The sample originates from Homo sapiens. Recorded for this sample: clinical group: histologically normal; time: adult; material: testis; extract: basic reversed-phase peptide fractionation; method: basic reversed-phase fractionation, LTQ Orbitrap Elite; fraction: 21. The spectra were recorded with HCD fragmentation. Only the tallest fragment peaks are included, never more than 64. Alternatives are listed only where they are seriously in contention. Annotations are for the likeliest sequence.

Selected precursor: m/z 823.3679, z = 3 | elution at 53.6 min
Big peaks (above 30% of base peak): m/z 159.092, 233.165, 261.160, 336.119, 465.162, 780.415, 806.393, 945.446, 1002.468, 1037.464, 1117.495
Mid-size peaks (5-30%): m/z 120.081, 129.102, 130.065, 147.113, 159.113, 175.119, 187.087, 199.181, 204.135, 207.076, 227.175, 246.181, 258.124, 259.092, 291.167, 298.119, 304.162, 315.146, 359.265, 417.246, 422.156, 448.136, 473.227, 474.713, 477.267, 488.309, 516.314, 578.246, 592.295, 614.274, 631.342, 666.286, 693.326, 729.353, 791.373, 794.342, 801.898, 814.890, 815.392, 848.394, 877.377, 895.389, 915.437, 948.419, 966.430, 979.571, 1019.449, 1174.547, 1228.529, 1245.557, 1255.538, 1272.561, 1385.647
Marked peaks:
mz,ion
175.119,y1 +R
304.162,y2 +E
417.246,y3 +L
516.314,y4 +V
631.342,y5 +D
791.373,y6 +C[+57.0215]
848.394,y7 +G
945.446,y8 +P
473.227,y8++
1002.468,y9 +G
1117.495,y10 +D
1245.557,y11 +Q
666.286,b6
794.342,b8 +GA
895.389,b9 +T
966.430,b10 +A
1037.464,b11 +A
1228.529,y11-NH3
614.274,y11-H2O++
877.377,b9-H2O
948.419,b10-H2O
474.713,b10-H2O++
1019.449,b11-H2O
258.124,internal AW
315.146,internal WQ
159.092,W immonium
Possible sequences:
#1 VEQGHDGATAAWQDGPGC[+57.0215]DVLER (confidence 0.99)
Mods: carbamidomethylation on C18; Elemental formula: C102H154N32O38S; Error: -0.2 ppm; Bonds covered: 16 of 22; Stretches of unproven order: V1-D6, G7-A8